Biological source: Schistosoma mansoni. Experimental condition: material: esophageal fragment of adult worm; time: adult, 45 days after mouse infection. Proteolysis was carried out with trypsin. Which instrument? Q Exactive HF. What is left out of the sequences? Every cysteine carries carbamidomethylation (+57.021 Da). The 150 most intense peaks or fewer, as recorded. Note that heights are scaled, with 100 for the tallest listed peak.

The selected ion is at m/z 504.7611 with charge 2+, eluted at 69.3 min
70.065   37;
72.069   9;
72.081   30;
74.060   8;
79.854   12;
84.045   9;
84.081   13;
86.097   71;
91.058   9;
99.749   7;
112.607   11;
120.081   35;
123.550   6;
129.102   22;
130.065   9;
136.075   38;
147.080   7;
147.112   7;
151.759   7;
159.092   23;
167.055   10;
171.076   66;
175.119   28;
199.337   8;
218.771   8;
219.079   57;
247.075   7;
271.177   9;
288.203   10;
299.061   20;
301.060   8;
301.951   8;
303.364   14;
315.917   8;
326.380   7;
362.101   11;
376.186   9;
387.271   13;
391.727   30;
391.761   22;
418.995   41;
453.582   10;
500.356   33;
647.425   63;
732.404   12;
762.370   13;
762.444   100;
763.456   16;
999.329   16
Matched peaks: y1+ (175.119); y2+ (288.203); y3+ (387.271); y4+ (500.356); y5+ (647.425); y6+ (762.444); b2+ (247.075); b3+ (362.101); y2-NH3+ (271.177); a2+ (219.079); int DFL (376.186); V immonium (72.081); L/I immonium (86.097); F immonium (120.081)
Peptide call: DMDFLVIR
Certainty: 99%
Modifications: none
Precursor error: -3.3 ppm
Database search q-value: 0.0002
Precursor neutral mass: 1007.508 Da